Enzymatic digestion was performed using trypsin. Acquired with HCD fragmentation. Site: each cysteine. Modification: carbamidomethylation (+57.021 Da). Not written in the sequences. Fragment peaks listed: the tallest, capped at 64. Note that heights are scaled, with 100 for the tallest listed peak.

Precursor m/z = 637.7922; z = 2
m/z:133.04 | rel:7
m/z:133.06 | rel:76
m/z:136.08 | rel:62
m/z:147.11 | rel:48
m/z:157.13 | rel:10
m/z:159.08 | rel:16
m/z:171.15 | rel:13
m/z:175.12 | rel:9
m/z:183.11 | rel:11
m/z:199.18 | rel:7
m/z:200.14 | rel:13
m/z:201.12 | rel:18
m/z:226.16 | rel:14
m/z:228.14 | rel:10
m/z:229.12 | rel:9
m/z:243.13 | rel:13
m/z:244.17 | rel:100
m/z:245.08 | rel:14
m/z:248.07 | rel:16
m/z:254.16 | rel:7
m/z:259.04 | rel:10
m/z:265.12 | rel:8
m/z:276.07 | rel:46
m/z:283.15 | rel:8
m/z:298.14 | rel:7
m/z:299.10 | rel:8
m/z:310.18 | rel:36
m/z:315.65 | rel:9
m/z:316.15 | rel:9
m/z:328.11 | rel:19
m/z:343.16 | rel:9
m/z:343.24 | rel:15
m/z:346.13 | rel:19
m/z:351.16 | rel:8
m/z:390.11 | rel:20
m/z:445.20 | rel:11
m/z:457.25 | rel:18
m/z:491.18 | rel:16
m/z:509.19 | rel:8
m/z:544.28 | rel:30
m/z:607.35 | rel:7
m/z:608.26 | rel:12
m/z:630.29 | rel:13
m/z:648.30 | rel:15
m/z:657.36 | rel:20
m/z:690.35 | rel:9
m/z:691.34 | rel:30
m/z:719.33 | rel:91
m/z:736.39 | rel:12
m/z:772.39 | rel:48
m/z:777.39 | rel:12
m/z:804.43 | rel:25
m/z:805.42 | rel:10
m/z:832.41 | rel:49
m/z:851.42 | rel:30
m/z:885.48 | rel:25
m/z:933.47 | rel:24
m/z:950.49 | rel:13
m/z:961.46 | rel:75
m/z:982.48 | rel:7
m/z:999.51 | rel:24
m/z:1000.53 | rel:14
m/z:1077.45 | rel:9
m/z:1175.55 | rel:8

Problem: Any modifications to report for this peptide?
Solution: No, nothing to report.

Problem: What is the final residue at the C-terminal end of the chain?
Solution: The residue is lysine (K).

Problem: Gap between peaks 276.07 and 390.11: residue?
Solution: Gap of 114.04 observed, consistent with residue mass 114.04 for asparagine (N).

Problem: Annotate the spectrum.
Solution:
- y1 +K, 147.11
- y2 +Y, 310.18
- y3 +F, 457.25
- y4 +S, 544.28
- y5 +I, 657.36
- y6 +D, 772.39
- y7 +I, 885.48
- y8 +N, 999.51
- b2 +DC, 276.07
- b3 +N, 390.11
- a2, 248.07
- int DIS-H2O, 298.14
- int DIS, 316.15
- int NID, 343.16
- imm. C(cam), 133.04
- imm. Y, 136.08

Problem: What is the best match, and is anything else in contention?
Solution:
1. DCNIDISFYK (confident, 99%)

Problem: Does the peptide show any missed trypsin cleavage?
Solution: Missed cleavages: none.

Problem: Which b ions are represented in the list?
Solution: b2 and b3.

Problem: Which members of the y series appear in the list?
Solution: y1, y2, y3, y4, y5, y6, y7 and y8.